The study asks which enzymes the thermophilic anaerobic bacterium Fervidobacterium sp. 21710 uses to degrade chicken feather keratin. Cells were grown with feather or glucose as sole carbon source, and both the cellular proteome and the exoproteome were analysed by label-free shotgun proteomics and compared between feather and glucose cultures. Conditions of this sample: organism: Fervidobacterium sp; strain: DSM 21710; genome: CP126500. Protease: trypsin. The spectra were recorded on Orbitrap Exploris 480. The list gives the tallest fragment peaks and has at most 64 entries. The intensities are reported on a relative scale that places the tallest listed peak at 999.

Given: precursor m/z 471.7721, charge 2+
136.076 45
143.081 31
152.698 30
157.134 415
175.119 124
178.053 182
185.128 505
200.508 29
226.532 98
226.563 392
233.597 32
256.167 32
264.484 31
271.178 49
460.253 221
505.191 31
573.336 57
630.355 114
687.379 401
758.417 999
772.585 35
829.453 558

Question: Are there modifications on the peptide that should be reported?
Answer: No, none to report.

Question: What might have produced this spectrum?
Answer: IAAGGIGVER
P(correct): 0.99

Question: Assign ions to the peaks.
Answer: 143.08 = int AA, 157.13 = a2, 175.12 = y1, 185.13 = b2, 256.17 = b3, 460.25 = y4, 573.34 = y5, 630.36 = y6, 687.38 = y7, 758.42 = y8, 829.45 = y9

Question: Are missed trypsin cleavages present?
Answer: None.

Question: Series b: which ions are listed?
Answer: b2 and b3.